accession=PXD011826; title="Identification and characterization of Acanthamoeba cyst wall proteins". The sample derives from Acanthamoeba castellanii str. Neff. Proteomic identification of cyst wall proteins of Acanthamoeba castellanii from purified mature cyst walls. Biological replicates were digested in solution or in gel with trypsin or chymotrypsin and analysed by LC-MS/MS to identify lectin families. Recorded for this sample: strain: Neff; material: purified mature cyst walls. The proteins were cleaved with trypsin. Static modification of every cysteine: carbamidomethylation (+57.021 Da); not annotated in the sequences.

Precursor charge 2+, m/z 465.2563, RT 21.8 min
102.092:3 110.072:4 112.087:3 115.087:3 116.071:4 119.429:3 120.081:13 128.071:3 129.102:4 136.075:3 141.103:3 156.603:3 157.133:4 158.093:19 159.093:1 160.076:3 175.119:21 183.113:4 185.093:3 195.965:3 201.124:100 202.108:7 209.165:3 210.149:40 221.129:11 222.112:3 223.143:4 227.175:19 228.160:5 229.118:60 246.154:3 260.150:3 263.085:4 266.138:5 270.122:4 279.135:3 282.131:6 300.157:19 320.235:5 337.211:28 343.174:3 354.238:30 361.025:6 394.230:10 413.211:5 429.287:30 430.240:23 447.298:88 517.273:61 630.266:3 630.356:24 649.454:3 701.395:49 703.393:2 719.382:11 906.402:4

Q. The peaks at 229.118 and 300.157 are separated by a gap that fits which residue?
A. The gap comes to 71.039. The residue that fits is alanine (A), residue mass 71.037.

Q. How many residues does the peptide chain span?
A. 9 amino acid residues.

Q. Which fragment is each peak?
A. {"y1": 175.119, "y4": 430.240, "y5": 517.273, "y6": 630.356, "y7": 701.395, "b2": 229.118, "b3": 300.157, "y1-NH3": 158.093, "y4-NH3": 413.211, "a2": 201.124, "SP internal": 185.093, "immonium R-NH3": 112.087}

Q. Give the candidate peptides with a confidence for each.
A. DLALSPTGR [0.98]

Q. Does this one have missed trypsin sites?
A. Count: 0.

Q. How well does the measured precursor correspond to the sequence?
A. The calculated value is m/z 465.2562, and the resulting error is +0.3 ppm.